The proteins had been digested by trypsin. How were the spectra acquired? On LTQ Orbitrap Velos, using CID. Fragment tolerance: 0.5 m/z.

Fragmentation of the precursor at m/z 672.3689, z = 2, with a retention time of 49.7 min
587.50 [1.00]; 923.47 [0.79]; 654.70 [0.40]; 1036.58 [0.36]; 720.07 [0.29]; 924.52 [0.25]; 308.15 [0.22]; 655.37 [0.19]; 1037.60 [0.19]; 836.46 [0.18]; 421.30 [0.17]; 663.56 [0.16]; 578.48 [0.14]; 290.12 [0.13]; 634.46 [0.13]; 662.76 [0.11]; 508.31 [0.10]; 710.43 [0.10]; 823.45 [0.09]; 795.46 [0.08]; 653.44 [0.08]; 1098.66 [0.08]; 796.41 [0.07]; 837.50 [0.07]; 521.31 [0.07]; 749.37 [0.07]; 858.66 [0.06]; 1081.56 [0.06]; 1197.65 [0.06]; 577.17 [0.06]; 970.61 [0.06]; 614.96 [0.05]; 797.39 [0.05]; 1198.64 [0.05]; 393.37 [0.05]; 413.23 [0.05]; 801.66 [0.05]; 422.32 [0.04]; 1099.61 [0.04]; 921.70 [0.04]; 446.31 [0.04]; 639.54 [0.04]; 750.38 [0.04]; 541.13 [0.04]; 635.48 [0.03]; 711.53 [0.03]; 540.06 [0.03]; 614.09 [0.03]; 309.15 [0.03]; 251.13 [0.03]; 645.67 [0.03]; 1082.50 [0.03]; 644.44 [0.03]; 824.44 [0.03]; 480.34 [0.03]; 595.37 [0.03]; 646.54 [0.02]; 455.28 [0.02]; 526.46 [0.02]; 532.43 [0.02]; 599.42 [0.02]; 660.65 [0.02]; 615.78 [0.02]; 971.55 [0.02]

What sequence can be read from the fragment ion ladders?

The precursor is at m/z 672.3689, its charge is 2+, and its neutral mass is 1342.723 Da.

For the y series, read from the C-terminus and start from water plus a proton (19.018):
y ion 521.31: +502.29 = an unread stretch
y ion 634.46: +113.15 = L/I
y ion 749.37: +114.91 = D
y ion 836.46: +87.09 = S
y ion 923.47: +87.01 = S
y ion 1036.58: +113.11 = L/I
From the last y ion up to MH+: 307.15 = an unread stretch

Start at 1.007 (a proton) and follow the b series from the N-terminus:
b ion 308.15: +307.14 = an unread stretch
b ion 421.30: +113.15 = L/I
b ion 508.31: +87.01 = S
b ion 595.37: +87.06 = S
b ion 710.43: +115.06 = D
b ion 823.45: +113.02 = L/I
b ion 970.61: +147.16 = F
b ion 1098.66: +128.05 = K/Q
b ion 1197.65: +98.99 = V
Subtract the last b ion from the whole peptide (MH+, less water): 128.07 = K/Q

Result: {307.14}LSSDLF(K/Q)V(K/Q), incomplete where a mass is shown. Any L could be I.

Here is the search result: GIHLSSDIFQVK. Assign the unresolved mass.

Gap 307.14 -> GIH (307.164)
Whole peptide: calculated 1342.725 Da, measured 1342.723.

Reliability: very high
Labelled peaks:
b3-H2O: 290.12
b3: 308.15
a4: 393.37
b4: 421.30
b4 13C: 422.32
a5: 480.34
b5: 508.31
y4: 521.31
y10-H2O²⁺: 578.48
y10²⁺: 587.50
b6: 595.37
y5: 634.46
y5 13C: 635.48
prec-H2O²⁺: 663.56
b7: 710.43
b7 13C: 711.53
y6: 749.37
y6 13C: 750.38
a8: 795.46
b8: 823.45
b8 13C: 824.44
y7: 836.46
y7 13C: 837.50
y8: 923.47
y8 13C: 924.52
b9: 970.61
b9 13C: 971.55
y9: 1036.58
y9 13C: 1037.60
b10-NH3: 1081.56
b10-NH3 13C: 1082.50
b10: 1098.66
b10 13C: 1099.61
b11: 1197.65
b11 13C: 1198.64